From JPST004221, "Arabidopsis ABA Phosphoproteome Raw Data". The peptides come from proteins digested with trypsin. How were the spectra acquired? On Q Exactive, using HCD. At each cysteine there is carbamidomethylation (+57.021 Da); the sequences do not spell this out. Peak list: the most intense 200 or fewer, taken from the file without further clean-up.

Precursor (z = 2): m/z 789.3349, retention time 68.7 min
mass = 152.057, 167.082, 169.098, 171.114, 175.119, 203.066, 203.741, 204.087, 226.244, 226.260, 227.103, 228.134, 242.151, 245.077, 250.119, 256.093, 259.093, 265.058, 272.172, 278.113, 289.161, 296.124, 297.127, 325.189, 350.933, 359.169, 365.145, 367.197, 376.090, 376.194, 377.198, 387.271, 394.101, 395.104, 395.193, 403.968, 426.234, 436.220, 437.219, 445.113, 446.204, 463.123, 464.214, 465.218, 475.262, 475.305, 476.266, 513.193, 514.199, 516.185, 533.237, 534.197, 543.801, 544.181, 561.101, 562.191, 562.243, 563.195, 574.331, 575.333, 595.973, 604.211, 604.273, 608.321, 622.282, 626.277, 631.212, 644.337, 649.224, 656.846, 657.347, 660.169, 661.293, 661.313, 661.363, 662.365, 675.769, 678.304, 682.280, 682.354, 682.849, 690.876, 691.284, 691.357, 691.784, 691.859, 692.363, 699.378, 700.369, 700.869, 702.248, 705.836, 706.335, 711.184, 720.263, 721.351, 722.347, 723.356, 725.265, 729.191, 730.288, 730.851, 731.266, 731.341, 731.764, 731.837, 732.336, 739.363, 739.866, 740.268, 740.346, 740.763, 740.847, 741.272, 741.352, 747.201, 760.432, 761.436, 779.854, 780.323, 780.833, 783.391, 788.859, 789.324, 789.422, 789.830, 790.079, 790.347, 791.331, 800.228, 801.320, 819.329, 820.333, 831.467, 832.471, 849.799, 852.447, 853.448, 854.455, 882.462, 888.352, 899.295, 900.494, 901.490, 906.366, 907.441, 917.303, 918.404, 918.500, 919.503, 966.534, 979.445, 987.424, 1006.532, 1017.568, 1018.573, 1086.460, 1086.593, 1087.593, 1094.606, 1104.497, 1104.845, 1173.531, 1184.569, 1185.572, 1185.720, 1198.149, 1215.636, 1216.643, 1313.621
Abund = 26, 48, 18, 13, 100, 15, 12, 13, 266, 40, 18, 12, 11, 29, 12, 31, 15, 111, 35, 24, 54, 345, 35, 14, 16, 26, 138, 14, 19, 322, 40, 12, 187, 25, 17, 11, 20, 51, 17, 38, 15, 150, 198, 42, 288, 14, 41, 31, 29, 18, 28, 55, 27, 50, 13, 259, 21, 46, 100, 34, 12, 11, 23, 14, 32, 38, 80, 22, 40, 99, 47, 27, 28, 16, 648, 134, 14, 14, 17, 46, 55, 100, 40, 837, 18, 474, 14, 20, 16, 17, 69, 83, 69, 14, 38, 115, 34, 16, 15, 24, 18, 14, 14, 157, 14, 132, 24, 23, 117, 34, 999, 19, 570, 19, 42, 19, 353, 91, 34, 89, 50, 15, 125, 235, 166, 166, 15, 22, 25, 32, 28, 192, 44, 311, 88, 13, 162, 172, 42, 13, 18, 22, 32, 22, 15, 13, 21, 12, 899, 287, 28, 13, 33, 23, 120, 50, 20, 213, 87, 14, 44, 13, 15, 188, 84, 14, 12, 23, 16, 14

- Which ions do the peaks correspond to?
  167.08 b2-H3PO4, 171.11 int. AV, 175.12 y1, 227.10 int. PE, 265.06 b2, 289.16 y2, 296.12 b3-H3PO4, 297.13 b3-H3PO4 13C, 359.17 y3-NH3, 376.09 b3-H2O, 376.19 y3, 377.20 y3 13C, 394.10 b3, 395.10 b3 13C, 463.12 b4-H3PO4, 475.26 y4, 476.27 y4 13C, 543.80 y11-H3PO4++, 561.10 b4, 562.19 b5-H3PO4, 563.20 b5-H3PO4 13C, 574.33 y5, 575.33 y5 13C, 608.32 y12-H3PO4++, 644.34 y6-NH3, 649.22 b6-H3PO4, 656.85 y13-H3PO4++, 657.35 y13-H3PO4++ 13C, 660.17 b5, 661.36 y6, 662.37 y6 13C, 705.84 y13++, 706.34 y13++ 13C, 720.26 b7-H3PO4, 729.19 b6-H2O, 740.35 prec-H3PO4++, 740.85 prec-H3PO4++ 13C, 741.35 prec-H3PO4++ 13C2, 747.20 b6, 760.43 y7, 761.44 y7 13C, 780.32 prec-H2O++, 800.23 b7-H2O, 819.33 b8-H3PO4, 820.33 b8-H3PO4 13C, 831.47 y8, 832.47 y8 13C, 899.30 b8-H2O, 900.49 y9-H2O, 901.49 y9-H2O 13C, 906.37 b9-H3PO4, 917.30 b8, 918.50 y9, 919.50 y9 13C, 1017.57 y10, 1018.57 y10 13C, 1086.59 y11-H3PO4, 1087.59 y11-H3PO4 13C, 1104.50 b11-H3PO4, 1184.57 y11, 1185.57 y11 13C, 1215.64 y12-H3PO4, 1216.64 y12-H3PO4 13C, 1313.62 y12

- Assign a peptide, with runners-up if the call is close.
  S[+79.9663]PES[+79.9663]VSAVSVVSNR
Est. probability: 0.99
Other possibilities: -

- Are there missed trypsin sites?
  There are none.

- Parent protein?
  187-kDa microtubule-associated protein AIR9 (AIR9, F4IIU4), residues 33 to 46 (shared; other genes: 1).

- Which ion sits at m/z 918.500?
  The annotation at m/z 918.500 is y9, which stands for the last 9 residues (SAVSVVSNR), charge 1+.